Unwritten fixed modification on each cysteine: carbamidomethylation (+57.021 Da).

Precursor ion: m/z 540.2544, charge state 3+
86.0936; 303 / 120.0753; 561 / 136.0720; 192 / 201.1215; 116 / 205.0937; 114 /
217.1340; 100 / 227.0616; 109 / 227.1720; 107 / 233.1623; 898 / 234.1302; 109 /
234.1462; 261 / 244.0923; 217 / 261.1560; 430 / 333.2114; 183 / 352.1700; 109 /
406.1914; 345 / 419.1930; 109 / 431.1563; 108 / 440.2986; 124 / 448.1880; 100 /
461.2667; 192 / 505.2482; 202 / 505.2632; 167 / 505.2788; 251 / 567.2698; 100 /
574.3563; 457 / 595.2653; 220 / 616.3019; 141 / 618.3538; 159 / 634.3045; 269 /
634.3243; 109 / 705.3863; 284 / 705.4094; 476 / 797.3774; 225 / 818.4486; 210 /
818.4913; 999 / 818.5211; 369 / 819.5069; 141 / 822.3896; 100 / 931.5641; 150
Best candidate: DQFGFINYEVGDSK (99%)
Molecular formula: C73H103N17O25
Calculated mass: 1617.7311 Da
Precursor error: +6.3 ppm
Matched intensity: 24%
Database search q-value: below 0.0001
Assigned peaks:
imm. L/I: 86.0936
y2: 234.1462
b2: 244.0923
int FGF: 352.1700
y4: 406.1914
b4-NH3: 431.1563
b4: 448.1880
y5: 505.2632
y6-H2O: 616.3019
y6: 634.3045
y7: 797.3774
b7: 822.3896

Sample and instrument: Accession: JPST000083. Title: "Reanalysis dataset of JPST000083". The sample was taken from Homo sapiens. Recorded for this sample: strain: 414C2 induced pluripotent stem cell line; material: cells. Digested with trypsin. The instrument was TripleTOF 5600.